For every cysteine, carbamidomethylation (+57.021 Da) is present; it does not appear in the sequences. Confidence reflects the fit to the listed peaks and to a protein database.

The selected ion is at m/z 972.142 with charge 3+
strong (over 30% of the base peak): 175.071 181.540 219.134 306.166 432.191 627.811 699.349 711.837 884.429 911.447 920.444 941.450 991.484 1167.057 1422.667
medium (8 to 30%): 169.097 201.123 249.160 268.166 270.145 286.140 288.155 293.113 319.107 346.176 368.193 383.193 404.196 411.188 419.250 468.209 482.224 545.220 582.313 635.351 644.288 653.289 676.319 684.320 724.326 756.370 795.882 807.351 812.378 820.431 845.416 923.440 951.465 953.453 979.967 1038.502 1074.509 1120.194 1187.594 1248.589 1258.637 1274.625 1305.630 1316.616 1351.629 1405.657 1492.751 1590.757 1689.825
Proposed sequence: LGGGM(ox)PGLGQGPPTDAPAVDTAEQVYISSL
Confidence in the match: fairly confident
Mods: oxidation on M5; Chemical formula: C126H200N32O45S; Share of listed intensity explained: 57%; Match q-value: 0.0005; Source protein: 26S proteasome non-ATPase regulatory subunit 14 (PSMD14, O00487); Location: 7-36; Measured neutral mass: 2913.404 Da; Specificity: one end was not made by the enzyme
Explained peaks:
ion	m/z
y2	219.134
y3	306.166
y4	419.250
y5	582.313
y14	1492.751
b5	432.191
b8	699.349
b9	756.370
b10	884.429
b11	941.450
b12	1038.502
b15	1351.629
b16	1422.667
b18	1590.757
b19	1689.825
y2-H2O	201.123
y3-H2O	288.155
b5-CH4SO	368.193
b8-CH4SO	635.351
b10-CH4SO	820.431
b11-H2O	923.440
a5	404.196
internal AP	169.097
internal SS	175.071
internal PGL	268.166
internal AVD	286.140
internal GGGM(ox)	319.107
internal PAVD	383.193
internal PPTD	411.188
internal PPTDA	482.224

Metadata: Organism(s): Homo sapiens. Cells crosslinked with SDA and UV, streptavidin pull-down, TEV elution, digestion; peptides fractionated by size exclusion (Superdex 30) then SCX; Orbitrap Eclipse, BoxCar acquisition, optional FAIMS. Experimental condition: treatment: in situ SDA crosslinking with UV; fraction: SEC fraction 5. Protease for the digest: trypsin. Acquired on Orbitrap Eclipse.